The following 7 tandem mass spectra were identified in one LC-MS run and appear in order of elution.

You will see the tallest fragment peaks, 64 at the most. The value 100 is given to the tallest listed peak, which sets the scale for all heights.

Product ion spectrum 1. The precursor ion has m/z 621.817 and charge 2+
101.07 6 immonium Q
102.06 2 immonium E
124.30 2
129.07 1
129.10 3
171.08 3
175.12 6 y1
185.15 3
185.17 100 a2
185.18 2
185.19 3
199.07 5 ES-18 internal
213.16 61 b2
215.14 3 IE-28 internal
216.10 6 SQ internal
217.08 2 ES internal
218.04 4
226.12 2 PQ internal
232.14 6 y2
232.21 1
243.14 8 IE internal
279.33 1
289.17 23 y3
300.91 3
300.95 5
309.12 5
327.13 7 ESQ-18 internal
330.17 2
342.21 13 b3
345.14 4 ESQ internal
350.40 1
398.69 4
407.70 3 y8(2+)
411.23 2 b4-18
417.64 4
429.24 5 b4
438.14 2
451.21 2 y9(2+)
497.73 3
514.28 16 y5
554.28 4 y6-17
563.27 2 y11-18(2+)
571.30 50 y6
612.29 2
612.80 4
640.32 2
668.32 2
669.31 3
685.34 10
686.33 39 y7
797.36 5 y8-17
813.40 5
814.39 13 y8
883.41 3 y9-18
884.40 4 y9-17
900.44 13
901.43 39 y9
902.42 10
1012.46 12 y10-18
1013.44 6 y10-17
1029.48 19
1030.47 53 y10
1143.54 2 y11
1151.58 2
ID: VIESQN[Deamidated]GPQGGR [very high]
Measured neutral mass: 1241.619 Da
Order not fixed by the main ion series: P8-Q9

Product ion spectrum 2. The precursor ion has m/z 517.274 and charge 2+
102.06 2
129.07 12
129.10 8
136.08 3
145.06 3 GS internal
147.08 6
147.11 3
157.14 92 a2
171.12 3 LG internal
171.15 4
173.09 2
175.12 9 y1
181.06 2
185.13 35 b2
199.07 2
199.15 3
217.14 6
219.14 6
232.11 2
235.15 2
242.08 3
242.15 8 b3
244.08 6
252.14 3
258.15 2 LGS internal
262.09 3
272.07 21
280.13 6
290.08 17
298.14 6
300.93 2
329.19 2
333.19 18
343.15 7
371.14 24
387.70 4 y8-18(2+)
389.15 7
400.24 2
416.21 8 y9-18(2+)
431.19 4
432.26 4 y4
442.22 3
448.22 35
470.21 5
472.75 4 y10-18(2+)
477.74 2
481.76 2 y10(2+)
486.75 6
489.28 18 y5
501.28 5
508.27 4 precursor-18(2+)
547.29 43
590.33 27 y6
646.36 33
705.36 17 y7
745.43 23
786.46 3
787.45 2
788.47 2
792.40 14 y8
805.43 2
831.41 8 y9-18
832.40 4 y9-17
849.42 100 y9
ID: ALGSDTGGSIR [very high]
Measured neutral mass: 1032.533 Da
Order not fixed by the main ion series: G8-I10

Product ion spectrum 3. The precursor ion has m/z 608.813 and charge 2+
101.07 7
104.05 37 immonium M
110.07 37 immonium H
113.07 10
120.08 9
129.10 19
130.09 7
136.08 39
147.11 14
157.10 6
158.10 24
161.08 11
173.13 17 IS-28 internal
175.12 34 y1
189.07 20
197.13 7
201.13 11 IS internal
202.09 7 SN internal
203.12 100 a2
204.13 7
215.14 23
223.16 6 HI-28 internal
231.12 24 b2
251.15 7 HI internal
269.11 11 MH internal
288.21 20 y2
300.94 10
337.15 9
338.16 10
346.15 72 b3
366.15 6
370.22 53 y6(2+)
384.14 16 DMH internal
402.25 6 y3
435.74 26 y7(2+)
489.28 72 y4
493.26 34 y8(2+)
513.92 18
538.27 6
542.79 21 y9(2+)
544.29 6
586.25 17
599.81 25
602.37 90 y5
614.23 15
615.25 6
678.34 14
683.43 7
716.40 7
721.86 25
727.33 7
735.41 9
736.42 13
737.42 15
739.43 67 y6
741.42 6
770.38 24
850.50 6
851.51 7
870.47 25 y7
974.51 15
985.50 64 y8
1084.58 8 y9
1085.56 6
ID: MVDMHISNLR as its M+1 isotope [very high]
Measured neutral mass: 1215.611 Da (M+1 peak)
Order not fixed by the main ion series: none

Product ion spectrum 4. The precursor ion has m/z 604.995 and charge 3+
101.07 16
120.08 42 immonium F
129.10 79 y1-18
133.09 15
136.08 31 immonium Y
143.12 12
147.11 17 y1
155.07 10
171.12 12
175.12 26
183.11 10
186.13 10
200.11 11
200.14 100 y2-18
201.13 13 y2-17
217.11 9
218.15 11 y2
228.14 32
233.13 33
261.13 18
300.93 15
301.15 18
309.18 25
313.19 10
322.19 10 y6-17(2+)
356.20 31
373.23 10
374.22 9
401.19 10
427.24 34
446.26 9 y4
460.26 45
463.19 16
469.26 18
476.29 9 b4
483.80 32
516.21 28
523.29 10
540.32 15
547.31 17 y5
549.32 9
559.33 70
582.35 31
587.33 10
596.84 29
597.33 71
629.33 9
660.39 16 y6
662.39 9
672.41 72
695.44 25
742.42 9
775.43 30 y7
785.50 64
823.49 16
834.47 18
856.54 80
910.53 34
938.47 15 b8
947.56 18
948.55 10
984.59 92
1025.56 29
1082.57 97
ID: FKVTPSYDVDLTVEAK as its M+1 isotope [high]
Measured neutral mass: 1811.963 Da (M+1 peak)
Order not fixed by the main ion series: F1-T4, P5-D8, V13-E14

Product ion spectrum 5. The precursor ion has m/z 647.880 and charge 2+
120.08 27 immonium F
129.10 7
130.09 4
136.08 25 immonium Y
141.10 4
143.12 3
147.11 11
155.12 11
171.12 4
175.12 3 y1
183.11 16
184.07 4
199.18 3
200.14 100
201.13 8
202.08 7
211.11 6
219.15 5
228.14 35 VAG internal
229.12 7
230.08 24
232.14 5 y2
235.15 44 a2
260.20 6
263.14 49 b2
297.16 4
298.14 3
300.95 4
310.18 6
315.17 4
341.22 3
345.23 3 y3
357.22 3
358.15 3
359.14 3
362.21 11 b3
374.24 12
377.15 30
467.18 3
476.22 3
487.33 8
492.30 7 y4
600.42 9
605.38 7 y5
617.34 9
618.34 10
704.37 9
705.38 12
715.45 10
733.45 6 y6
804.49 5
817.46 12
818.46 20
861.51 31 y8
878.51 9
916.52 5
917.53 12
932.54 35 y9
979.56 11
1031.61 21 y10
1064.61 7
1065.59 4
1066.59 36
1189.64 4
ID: VYVAGAQLFLGR as its M+1 isotope [very high]
Measured neutral mass: 1293.745 Da (M+1 peak)
Order not fixed by the main ion series: V1-Y2, G5-A6

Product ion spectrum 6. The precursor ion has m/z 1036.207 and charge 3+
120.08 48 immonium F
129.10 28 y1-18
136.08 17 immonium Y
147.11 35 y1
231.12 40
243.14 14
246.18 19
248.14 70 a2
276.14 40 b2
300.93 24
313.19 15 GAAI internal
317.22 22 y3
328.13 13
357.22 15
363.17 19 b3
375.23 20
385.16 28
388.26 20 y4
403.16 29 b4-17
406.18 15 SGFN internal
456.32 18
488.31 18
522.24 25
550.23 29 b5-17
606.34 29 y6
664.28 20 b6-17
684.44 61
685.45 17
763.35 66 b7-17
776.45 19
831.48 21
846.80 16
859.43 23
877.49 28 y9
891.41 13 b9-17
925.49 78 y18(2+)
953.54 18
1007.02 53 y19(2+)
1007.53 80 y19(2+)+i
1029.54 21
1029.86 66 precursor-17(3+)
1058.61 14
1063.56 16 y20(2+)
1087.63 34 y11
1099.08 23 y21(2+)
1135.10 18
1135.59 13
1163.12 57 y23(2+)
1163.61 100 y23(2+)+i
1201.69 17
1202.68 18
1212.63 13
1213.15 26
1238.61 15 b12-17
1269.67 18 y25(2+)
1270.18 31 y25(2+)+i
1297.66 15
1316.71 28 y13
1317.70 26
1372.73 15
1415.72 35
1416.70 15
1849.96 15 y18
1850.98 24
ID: QFSGFNVGAAIYPEGHIDNPITGISMAGIK as its M+2 isotope [high]
Measured neutral mass: 3105.599 Da (M+2 peak)
Order not fixed by the main ion series: Q1-F2, G4-F5, N6-V7, G8-A9, P13-I17, D18-N19, P20-I21, T22-I24, S25-M26, G28-I29

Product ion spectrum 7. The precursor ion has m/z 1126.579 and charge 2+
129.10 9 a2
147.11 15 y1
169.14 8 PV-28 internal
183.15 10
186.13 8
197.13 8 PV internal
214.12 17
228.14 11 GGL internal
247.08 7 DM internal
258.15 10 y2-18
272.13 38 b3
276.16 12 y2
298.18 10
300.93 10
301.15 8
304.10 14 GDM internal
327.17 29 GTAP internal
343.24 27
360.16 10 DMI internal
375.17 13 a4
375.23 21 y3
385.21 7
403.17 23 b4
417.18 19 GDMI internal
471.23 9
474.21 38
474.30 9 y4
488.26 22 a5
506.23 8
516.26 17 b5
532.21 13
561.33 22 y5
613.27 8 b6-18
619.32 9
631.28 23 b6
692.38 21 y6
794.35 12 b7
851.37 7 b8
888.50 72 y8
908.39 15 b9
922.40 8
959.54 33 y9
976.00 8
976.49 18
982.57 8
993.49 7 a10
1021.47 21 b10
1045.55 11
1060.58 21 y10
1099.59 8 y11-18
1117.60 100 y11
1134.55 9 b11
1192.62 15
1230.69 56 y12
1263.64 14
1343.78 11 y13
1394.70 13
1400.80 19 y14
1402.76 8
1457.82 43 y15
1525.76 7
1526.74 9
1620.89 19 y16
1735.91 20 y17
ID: VGDMIDYGGLLGTAPVMSVVEK as its M+1 isotope [high]
Measured neutral mass: 2251.143 Da (M+1 peak)
Order not fixed by the main ion series: V1-D3, P15-V16

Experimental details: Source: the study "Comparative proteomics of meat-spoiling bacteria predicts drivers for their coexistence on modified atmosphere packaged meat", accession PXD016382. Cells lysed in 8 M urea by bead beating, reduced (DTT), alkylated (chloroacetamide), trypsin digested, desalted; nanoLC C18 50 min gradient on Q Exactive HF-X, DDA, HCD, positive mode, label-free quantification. Sample conditions: material: bacterial cells; medium: meat simulation medium; time: exponential growth phase. The protease used was trypsin. Instrument: Q Exactive HF-X (fragmentation by HCD).